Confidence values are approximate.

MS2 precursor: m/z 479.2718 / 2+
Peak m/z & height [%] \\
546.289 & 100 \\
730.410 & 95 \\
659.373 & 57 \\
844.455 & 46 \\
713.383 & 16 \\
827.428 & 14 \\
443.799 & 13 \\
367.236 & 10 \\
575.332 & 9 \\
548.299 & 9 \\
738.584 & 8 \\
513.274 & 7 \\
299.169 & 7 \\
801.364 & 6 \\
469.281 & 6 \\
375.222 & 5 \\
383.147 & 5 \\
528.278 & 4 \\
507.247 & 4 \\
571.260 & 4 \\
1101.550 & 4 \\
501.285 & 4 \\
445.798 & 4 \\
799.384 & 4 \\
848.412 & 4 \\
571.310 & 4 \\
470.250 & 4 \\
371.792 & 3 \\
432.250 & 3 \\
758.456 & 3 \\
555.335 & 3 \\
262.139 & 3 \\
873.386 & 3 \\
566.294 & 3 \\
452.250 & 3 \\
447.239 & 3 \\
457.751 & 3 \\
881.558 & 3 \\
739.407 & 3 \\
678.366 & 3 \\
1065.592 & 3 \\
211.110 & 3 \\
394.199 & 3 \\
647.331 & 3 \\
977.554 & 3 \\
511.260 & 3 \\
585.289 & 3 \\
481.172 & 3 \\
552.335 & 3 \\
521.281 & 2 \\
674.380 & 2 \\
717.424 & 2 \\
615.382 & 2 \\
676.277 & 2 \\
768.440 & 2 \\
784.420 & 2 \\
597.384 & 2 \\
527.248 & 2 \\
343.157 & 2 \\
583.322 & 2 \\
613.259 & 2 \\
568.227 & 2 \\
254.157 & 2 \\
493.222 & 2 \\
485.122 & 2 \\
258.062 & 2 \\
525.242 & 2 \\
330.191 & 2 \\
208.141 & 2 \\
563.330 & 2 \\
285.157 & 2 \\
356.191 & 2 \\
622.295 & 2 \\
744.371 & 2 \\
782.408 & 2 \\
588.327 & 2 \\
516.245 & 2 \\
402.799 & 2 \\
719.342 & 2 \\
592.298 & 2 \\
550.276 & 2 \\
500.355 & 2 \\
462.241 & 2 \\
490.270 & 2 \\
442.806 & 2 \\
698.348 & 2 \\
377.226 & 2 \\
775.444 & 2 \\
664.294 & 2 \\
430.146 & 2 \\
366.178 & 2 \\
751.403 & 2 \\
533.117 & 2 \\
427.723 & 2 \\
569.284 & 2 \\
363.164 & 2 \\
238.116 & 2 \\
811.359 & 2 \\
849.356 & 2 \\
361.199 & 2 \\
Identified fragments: 262.139 (y2); 375.222 (y3); 546.289 (y5); 659.373 (y6); 330.191 (y6^2+); 730.410 (y7); 844.455 (y8); 299.169 (b3); 469.281 (b5); 583.322 (b6); 528.278 (y5-H2O); 713.383 (y7-NH3); 827.428 (y8-NH3); 211.110 (b2-NH3); 452.250 (b5-NH3); 566.294 (b6-NH3); 285.157 (internal IGN); 356.191 (internal NAIG)
Proposed sequence: LNAIGNLDK - 0.99
Formula: C41H72N12O14 | Monoisotopic mass: 956.5291 Da | Precursor error: -0.1 ppm | Bonds covered: 7 of 8 | Observed mass: 956.529 Da | Order taken from the database: D8-K9

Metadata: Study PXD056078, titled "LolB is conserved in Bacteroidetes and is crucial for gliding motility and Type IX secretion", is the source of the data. The specimen is from Flavobacterium johnsoniae. Proteins were digested with trypsin. The data come from timsTOF Pro.